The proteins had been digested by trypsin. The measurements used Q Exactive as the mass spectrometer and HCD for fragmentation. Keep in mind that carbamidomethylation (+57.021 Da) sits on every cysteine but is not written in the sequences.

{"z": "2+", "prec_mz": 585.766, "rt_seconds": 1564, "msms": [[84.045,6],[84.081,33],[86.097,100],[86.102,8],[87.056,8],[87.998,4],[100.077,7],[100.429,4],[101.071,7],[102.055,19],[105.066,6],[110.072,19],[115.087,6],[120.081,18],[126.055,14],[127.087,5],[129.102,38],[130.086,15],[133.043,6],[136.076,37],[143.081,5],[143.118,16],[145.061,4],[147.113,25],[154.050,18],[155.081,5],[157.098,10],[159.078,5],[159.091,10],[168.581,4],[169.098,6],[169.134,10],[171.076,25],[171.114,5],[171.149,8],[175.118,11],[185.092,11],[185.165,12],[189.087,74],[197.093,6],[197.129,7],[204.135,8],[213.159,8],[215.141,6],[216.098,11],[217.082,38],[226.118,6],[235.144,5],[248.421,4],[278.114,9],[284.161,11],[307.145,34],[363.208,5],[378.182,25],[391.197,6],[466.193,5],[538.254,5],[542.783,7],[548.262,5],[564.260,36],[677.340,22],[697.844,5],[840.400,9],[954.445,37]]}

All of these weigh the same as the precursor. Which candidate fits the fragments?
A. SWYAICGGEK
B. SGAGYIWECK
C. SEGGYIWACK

The peptide is SEGGYIWACK (C). Tally of matched b and y ions: 1 for A, 4 for B and 8 for C.

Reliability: firm, 99%
Peak identities:
immonium E-H2O	84.045
immonium K-NH3	84.081
immonium L/I	86.097
immonium E	102.055
y1-H2O	129.102
y1-NH3	130.086
immonium C(cam)	133.043
immonium Y	136.076
y1	147.113
immonium W	159.091
a2	189.087
b2	217.082
internal GGY	278.114
y2	307.145
y3	378.182
internal GGYI	391.197
y4	564.260
y5	677.340
y6	840.400
y8	954.445